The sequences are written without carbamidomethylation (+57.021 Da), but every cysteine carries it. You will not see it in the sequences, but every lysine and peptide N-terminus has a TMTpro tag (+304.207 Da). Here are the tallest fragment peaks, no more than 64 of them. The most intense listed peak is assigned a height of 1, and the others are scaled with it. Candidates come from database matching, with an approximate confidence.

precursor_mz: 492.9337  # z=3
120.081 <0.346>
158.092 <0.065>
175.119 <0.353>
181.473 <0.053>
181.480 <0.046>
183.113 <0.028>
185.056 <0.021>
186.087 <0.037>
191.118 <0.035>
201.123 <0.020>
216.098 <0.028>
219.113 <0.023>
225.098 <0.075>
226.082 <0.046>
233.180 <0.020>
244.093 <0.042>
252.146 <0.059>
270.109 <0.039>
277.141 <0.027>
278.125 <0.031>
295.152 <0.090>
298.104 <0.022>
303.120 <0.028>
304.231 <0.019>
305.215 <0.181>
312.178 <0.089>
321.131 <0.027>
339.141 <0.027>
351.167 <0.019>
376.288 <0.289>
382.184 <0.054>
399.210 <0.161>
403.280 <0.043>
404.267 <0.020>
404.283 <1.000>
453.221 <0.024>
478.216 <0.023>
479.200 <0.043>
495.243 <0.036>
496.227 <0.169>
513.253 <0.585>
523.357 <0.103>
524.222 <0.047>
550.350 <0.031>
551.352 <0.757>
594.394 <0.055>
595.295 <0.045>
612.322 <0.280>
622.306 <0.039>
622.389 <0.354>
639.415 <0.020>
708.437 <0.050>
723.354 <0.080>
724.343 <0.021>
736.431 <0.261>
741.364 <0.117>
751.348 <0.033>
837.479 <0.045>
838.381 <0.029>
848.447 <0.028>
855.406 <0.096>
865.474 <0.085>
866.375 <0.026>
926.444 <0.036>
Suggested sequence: VFANEVNSHR
Chance of being right: 99%
Modified residues: only the fixed ones
Error: -0.9 ppm
Share of listed intensity explained: 89%
Precursor neutral mass: 1475.779 Da
Order not fixed by the main ion series: none
Peak assignments:
175.119 → y1
312.178 → y2
399.210 → y3
513.253 → y4
612.322 → y5
741.364 → y6
855.406 → y7
926.444 → y8
404.283 → b1
551.352 → b2
622.389 → b3
736.431 → b4
865.474 → b5
158.092 → y1-NH3
295.152 → y2-NH3
382.184 → y3-NH3
495.243 → y4-H2O
496.227 → y4-NH3
595.295 → y5-NH3
723.354 → y6-H2O
724.343 → y6-NH3
838.381 → y7-NH3
848.447 → b5-NH3
376.288 → a1
523.357 → a2
594.394 → a3
708.437 → a4
837.479 → a5
186.087 → AN internal
191.118 → FA-CO internal
216.098 → NE-CO internal
219.113 → FA internal
225.098 → SH internal
226.082 → NE-H2O internal
244.093 → NE internal
321.131 → NSH-H2O internal
339.141 → NSH internal
120.081 → imm(F)
305.215 → intact tag

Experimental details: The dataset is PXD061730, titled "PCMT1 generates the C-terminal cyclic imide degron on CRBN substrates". The study's record names Homo sapiens and Mus musculus. Sample conditions: run type: fraction series; material: hippocampus; tmt channels: wild type and Crbn knockout mice (4 each); fraction: 10. For digestion, trypsin was used. Measured on Orbitrap Eclipse (HCD).